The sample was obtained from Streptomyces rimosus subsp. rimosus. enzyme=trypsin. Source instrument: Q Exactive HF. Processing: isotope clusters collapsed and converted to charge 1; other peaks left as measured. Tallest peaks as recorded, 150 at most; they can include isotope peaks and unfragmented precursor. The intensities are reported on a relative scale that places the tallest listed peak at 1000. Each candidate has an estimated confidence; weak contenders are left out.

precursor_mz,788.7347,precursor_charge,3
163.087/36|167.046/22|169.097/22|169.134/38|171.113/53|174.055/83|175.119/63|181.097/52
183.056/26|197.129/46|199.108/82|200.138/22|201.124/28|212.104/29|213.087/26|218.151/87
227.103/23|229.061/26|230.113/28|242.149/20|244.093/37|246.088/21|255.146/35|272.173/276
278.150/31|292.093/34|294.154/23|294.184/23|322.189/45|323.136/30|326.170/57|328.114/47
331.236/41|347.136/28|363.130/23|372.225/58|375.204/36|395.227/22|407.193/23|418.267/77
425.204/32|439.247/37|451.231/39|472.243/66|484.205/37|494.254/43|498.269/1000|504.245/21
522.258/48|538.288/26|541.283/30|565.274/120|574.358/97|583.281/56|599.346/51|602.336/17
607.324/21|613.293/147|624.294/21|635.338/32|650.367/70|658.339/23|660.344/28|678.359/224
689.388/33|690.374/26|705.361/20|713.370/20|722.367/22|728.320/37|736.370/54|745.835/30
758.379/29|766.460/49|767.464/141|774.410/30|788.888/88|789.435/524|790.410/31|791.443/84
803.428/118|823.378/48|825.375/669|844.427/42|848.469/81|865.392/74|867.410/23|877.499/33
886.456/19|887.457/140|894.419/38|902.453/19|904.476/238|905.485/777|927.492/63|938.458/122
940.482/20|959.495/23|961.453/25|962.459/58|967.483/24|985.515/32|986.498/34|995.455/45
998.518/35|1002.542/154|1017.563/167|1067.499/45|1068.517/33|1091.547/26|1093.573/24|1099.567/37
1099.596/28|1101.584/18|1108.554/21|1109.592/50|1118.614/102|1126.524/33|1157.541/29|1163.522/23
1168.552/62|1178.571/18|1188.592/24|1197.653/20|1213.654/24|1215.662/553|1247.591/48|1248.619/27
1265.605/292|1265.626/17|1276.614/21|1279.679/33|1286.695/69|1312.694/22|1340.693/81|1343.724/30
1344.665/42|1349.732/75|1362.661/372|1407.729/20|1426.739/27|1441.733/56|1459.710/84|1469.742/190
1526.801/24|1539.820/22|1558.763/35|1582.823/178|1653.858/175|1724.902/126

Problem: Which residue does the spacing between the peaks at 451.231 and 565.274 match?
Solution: The spacing comes out at 114.043. That corresponds to asparagine (N), residue mass 114.043.

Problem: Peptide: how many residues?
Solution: It contains 22 residues.

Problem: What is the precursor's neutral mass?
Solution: Mass (neutral) 2363.182 Da, computed as (m/z − 1.00728) × 3.

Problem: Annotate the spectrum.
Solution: y1+ (175.119), y2+ (272.173), y4+ (498.269), y5+ (613.293), y6+ (728.320), y7+ (825.375), y8+ (938.458), y9+ (1067.499), y10+ (1168.552), y11+ (1265.605), y12+ (1362.661), y13+ (1459.710), b3+ (322.189), b4+ (451.231), b5+ (565.274), b6+ (678.359), b7+ (791.443), b8+ (848.469), b9+ (905.485), b10+ (1002.542), b11+ (1099.596), b14+ (1426.739), b15+ (1539.820), y2-NH3+ (255.146), y11-H2O+ (1247.591), y11-H2O++ (624.294), b6-H2O+ (660.344), b7-NH3+ (774.410), b10-NH3+ (985.515), b13-H2O+ (1279.679), b14-NH3++ (705.361), a6+ (650.367), internal LG (171.113), internal PT-H2O (181.097), internal PT (199.108), internal GGP (212.104), internal PD (213.087), internal PE (227.103), internal EN (244.093), internal LPD (326.170), internal PDD (328.114), internal PPTE (425.204), internal PPPTE (522.258), internal PPTEL (538.288), internal PPPTEL (635.338)

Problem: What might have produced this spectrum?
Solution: AIHENLLGGPPPTELPDDPEPR
Certainty: confident, 99%